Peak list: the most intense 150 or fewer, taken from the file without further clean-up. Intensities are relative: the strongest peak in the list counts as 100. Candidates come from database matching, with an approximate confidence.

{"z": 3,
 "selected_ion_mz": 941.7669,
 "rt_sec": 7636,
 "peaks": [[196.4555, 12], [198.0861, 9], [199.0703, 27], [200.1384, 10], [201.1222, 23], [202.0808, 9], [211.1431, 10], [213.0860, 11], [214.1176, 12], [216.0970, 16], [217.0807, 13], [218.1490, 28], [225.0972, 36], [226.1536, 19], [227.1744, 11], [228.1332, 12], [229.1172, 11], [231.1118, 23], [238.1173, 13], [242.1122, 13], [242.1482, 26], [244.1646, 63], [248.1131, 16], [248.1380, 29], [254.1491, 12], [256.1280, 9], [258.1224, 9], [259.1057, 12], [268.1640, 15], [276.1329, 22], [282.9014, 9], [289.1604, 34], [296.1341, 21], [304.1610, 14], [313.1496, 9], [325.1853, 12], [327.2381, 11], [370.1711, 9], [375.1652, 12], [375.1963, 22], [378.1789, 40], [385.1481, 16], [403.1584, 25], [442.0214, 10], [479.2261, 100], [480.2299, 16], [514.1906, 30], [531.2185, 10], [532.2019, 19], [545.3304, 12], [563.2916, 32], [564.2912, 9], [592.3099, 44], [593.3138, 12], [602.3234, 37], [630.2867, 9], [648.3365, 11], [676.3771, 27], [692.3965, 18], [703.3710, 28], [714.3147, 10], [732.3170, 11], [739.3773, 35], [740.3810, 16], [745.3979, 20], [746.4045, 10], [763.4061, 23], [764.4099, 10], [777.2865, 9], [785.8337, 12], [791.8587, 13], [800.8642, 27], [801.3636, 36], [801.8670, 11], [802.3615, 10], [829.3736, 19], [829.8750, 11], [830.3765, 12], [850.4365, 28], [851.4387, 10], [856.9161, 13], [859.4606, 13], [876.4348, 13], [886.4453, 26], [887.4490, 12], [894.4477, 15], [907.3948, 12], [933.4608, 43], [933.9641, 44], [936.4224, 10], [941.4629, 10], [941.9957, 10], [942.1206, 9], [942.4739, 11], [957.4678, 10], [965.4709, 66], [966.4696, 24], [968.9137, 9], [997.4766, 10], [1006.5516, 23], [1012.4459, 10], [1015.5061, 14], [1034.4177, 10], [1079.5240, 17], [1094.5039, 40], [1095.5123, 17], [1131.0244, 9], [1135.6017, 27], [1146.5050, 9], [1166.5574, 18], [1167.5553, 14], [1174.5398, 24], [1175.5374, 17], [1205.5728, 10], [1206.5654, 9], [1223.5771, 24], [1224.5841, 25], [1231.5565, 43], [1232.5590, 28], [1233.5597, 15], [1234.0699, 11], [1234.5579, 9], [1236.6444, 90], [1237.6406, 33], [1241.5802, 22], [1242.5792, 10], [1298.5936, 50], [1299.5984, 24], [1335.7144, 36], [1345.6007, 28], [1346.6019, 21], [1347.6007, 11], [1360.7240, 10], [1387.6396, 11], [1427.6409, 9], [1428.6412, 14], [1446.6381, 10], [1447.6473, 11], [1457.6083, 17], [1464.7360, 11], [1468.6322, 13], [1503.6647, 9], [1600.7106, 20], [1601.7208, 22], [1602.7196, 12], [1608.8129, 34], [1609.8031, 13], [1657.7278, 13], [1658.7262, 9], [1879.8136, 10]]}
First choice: HSAPGLLSMANSGPGTNGC(cam)QFFITC(cam)AK, good
Modifications: carbamidomethylation on C19 and carbamidomethylation on C25 | Monoisotopic mass: 2822.2938 Da | Share of listed intensity explained: 44% | Bonds covered: 20 of 26 | From protein: Peptidyl-prolyl cis-trans isomerase (PPIH, A0A671TJ79) | Observed mass: 2822.279 Da | Order not fixed by the main ion series: H1-S2, P4-L6, A10-N11, C19-Q20, A26-K27
Fragment matches:
- 200.1384: y2-H2O
- 201.1222: y2-NH3
- 218.1490: y2
- 225.0972: b2
- 231.1118: y4-H2O(2+)
- 238.1173: int(SAP-H2O)
- 242.1122: int(SGP)
- 256.1280: int(SAP)
- 268.1640: int(PGL)
- 296.1341: b3
- 313.1496: int(SAPG)
- 370.1711: int(PGTN)
- 375.1652: int(ITC(cam))
- 378.1789: y3
- 479.2261: y4
- 480.2299: y4 iso1
- 563.2916: b6
- 564.2912: b6 iso1
- 592.3099: y5
- 593.3138: y5 iso1
- 676.3771: b7
- 739.3773: y6
- 740.3810: y6 iso1
- 745.3979: b8-H2O
- 746.4045: b8-H2O iso1
- 763.4061: b8
- 764.4099: b8 iso1
- 791.8587: y14-H2O(2+)
- 800.8642: y14(2+)
- 801.3636: y14(2+) iso1
- 801.8670: y14(2+) iso2
- 802.3615: y14(2+) iso3
- 829.3736: y15(2+)
- 829.8750: y15(2+) iso1
- 830.3765: y15(2+) iso2
- 876.4348: b9-H2O
- 886.4453: y7
- 887.4490: y7 iso1
- 894.4477: b9
- 997.4766: y8-NH3
- 1079.5240: b11
- 1166.5574: b12
- 1167.5553: b12 iso1
- 1174.5398: y9
- 1175.5374: y9 iso1
- 1205.5728: b13-H2O
- 1223.5771: b13
- 1224.5841: b13 iso1
- 1231.5565: y10
- 1232.5590: y10 iso1
- 1233.5597: y10 iso2
- 1234.5579: y10 iso3
- 1345.6007: y11
- 1346.6019: y11 iso1
- 1347.6007: y11 iso2
- 1428.6412: y12-H2O
- 1446.6381: y12
- 1447.6473: y12 iso1
- 1503.6647: y13
- 1600.7106: y14
- 1601.7208: y14 iso1
- 1602.7196: y14 iso2
- 1657.7278: y15
- 1658.7262: y15 iso1
Looks chimeric with: QFGSEVTENSIFSTLPK (2+, m/z 942.48): y2 244.1646, b2 276.1329, y5 545.3304, y6 692.3965, y9 1006.5516, y10 1135.6017, y11 1236.6444, y12 1335.7144, y15 1608.8129

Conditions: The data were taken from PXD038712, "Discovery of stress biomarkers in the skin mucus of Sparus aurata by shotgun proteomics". The sample originates from Sparus aurata. Experimental condition: material: skin mucus; treatment: hypoxia. For digestion, trypsin was used. Data acquired on Q Exactive.